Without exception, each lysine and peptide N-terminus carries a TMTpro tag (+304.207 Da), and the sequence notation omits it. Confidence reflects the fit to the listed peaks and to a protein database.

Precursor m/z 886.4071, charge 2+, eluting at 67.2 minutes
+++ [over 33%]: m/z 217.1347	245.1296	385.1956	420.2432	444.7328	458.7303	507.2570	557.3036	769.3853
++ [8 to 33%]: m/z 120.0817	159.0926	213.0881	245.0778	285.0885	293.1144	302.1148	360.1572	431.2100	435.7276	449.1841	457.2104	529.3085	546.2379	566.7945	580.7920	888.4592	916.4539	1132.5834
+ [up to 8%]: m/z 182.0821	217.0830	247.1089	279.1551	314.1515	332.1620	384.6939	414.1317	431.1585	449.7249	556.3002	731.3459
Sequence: DHPDFPFWDEY, probability 99%
Mods: only the fixed ones
Calculated monoisotopic mass: 1770.7850 Da
Intensity explained: 74%
Cleavages seen: 8 of 10
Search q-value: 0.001
Protein match: Estradiol 17 beta-dehydrogenase 5 (Akr1c6, P70694)
Position in protein: 313-323
Protein's organism: Mus musculus
Precursor neutral mass: 1770.800 Da
Order not fixed by the main ion series: P3-D4, W8-D9
Fragment ions:
* 120.0817 = imm. F
* 159.0926 = imm. W
* 182.0821 = y1
* 213.0881 = internal PD
* 217.0830 = internal DE-28
* 217.1347 = internal FP-28
* 245.0778 = internal DE
* 245.1296 = internal FP
* 293.1144 = y2-18
* 302.1148 = internal WD
* 360.1572 = internal PDF
* 420.2432 = b1
* 431.1585 = internal WDE
* 431.2100 = internal PFW
* 449.1841 = internal FWD
* 449.7249 = b5-18^2+
* 457.2104 = internal PDFP
* 458.7303 = b5^2+
* 507.2570 = b6^2+
* 529.3085 = a2
* 546.2379 = internal PFWD
* 557.3036 = b2
* 580.7920 = b7^2+
* 731.3459 = b9^2+
* 769.3853 = b4
* 888.4592 = a5
* 916.4539 = b5

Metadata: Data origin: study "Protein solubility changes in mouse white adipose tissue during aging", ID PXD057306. The sample is from Mus musculus. Sample details: run type: fraction series; material: white adipose tissue; fraction: basic pH reverse phase fraction 26. Digestion of the proteins employed trypsin. Instrument = Q Exactive HF; fragmentation = HCD.